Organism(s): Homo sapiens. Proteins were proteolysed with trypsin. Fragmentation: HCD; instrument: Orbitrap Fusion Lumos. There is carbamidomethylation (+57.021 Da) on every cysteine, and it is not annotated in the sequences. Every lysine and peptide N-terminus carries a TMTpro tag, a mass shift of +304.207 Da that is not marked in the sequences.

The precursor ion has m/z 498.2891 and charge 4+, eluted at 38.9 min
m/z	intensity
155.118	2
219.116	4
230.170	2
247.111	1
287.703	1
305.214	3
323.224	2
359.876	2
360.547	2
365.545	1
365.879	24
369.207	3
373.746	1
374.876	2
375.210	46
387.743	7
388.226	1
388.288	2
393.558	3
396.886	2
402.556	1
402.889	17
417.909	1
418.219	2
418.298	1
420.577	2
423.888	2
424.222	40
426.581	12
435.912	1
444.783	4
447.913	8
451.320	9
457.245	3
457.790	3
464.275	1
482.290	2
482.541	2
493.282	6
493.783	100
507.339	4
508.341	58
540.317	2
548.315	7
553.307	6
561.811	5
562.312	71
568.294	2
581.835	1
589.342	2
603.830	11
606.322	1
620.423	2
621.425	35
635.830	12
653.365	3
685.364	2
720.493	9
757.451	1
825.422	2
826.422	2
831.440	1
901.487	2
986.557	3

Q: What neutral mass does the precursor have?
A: It is 1989.127 Da, since (m/z − 1.00728) × 4 gives that value.

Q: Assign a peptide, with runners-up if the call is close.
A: LRAEPDHM[Oxidation]VLGK [0.99]

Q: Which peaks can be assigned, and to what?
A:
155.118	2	unknown
219.116	4	internal-M[Oxidation]V-CO
230.170	2	unknown
247.111	1	internal-M[Oxidation]V
287.703	1	b(2)^2
305.214	3	intact tag
323.224	2	b(3)^2
359.876	2	unknown
360.547	2	unknown
365.545	1	unknown
365.879	24	unknown
369.207	3	unknown
373.746	1	unknown
374.876	2	unknown
375.210	46	b(7)^3
387.743	7	b(4)^2
388.226	1	unknown
388.288	2	unknown
393.558	3	unknown
396.886	2	unknown
402.556	1	unknown
402.889	17	unknown
417.909	1	unknown
418.219	2	unknown
418.298	1	b(1)
420.577	2	unknown
423.888	2	unknown
424.222	40	b(8)^3
426.581	12	unknown
435.912	1	unknown
444.783	4	unknown
447.913	8	unknown
451.320	9	y(1)
457.245	3	b(9)^3
457.790	3	unknown
464.275	1	unknown
482.290	2	p-CH4SO^4
482.541	2	p-CH4SO^4 isotope
493.282	6	unknown
493.783	100	b(6)^2
507.339	4	unknown
508.341	58	y(2)
540.317	2	unknown
548.315	7	unknown
553.307	6	b(7)-H2O^2
561.811	5	unknown
562.312	71	b(7)^2
568.294	2	unknown
581.835	1	unknown
589.342	2	unknown
603.830	11	unknown
606.322	1	unknown
620.423	2	unknown
621.425	35	y(3)
635.830	12	b(8)^2
653.365	3	unknown
685.364	2	b(9)^2
720.493	9	y(4)
757.451	1	b(4)-NH3
825.422	2	unknown
826.422	2	unknown
831.440	1	unknown
901.487	2	unknown
986.557	3	b(6)

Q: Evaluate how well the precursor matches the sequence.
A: m/z calculated: 498.2904. Resulting error: -2.7 ppm.